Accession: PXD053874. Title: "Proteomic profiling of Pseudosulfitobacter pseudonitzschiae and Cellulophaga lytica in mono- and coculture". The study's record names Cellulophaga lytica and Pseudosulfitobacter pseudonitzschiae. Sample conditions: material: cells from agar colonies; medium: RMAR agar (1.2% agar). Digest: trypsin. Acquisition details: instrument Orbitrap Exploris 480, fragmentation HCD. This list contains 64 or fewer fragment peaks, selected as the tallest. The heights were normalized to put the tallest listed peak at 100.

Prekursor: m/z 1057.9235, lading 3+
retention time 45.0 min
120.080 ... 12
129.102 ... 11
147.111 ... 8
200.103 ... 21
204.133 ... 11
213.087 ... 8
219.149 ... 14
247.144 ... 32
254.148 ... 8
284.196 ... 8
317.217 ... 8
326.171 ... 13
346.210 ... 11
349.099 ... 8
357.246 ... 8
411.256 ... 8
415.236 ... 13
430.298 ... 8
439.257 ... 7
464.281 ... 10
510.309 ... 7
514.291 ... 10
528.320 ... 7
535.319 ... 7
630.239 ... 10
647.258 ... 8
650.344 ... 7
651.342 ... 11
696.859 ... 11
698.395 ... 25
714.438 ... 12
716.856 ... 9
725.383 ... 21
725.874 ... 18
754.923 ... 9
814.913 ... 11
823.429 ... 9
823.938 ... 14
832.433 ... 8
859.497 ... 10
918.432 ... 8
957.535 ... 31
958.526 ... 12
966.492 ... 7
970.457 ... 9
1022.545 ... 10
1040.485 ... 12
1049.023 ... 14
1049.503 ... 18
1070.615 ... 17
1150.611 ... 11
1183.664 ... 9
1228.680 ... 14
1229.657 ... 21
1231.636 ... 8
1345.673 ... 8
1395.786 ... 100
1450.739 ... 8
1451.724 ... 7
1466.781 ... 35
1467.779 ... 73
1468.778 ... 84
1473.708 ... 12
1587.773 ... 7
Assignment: FVVSVAKQYQNQGLTLPDLINEGNLGLIK
P(correct): 90%
Formula: C144H235N37O43
Protein match: RNA polymerase, sigma 70 subunit, RpoD subfamily (Celly_0659, F0RB92)
Position in protein: 61-89
Residues whose order the peaks leave open: F1-V2, S4-Q8, N11-Q12, L14-T15, P17-L19, N21-E22, G23-L25, G26-I28
Assignments: 1395.786 y13; 247.144 b2; 957.535 y9; 698.395 y13^2; 725.383 b13^2; 1229.657 b22^2; 1070.615 y10; 219.149 a2; 823.938 b15-NH3^2; 326.171 internal-LPD; 415.236 b4-H2O; 120.080 imm F; 714.438 y7; 129.102 y1-H2O; 696.859 b12^2; 346.210 b3; 1150.611 b10; 859.497 b8; 1022.545 b9; 514.291 b5-H2O; 754.923 y14^2; 716.856 b13-NH3^2; 823.429 b15-H2O^2; 147.111 y1; 832.433 b15^2; 430.298 y4; 284.196 internal-LGL; 213.087 internal-PD